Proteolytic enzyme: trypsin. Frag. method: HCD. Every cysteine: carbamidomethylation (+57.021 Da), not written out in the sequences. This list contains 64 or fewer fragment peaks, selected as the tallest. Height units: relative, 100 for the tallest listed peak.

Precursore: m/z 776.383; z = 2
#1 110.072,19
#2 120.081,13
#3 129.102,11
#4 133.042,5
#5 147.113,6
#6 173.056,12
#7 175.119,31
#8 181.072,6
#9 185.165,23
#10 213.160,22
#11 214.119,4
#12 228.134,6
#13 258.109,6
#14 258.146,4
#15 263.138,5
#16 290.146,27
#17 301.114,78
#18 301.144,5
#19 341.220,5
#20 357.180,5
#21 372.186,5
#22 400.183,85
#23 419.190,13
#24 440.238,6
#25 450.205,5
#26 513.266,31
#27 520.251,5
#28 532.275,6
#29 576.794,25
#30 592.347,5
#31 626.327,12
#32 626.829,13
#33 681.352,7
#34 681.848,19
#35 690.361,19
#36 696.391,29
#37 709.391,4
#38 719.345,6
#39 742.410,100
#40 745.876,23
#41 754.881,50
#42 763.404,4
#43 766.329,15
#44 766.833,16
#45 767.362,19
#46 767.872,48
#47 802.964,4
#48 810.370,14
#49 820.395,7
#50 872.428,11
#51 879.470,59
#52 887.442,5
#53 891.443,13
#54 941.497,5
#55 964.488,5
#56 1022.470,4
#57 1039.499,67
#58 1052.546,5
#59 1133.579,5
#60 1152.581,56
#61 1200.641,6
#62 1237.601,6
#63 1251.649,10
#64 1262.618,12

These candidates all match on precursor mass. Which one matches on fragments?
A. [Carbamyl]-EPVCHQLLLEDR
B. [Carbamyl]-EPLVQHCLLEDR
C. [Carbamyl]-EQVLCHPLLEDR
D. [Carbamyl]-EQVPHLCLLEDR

[Carbamyl]-EQVLCHPLLEDR, option C.

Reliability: secure
Fragment assignments: immonium H at 110.072, immonium C(cam) at 133.042, b1 at 173.056, y1 at 175.119, internal-VL-28 at 185.165, internal-VL at 213.160, internal-QV at 228.134, y2 at 290.146, b2 at 301.114, internal-QVL at 341.220, a3 at 372.186, b3 at 400.183, y3 at 419.190, y7^2 at 440.238, b4 at 513.266, y8^2 at 520.251, y4 at 532.275, y9^2 at 576.794, y10^2 at 626.327, y10^2 iso1 at 626.829, y11-18^2 at 681.352, y11-17^2 at 681.848, y11^2 at 690.361, y6 at 742.410, parent-17^2 at 767.872, y7 at 879.470, y8-17 at 1022.470, y8 at 1039.499, b9 at 1133.579, y9 at 1152.581, y10 at 1251.649, b10 at 1262.618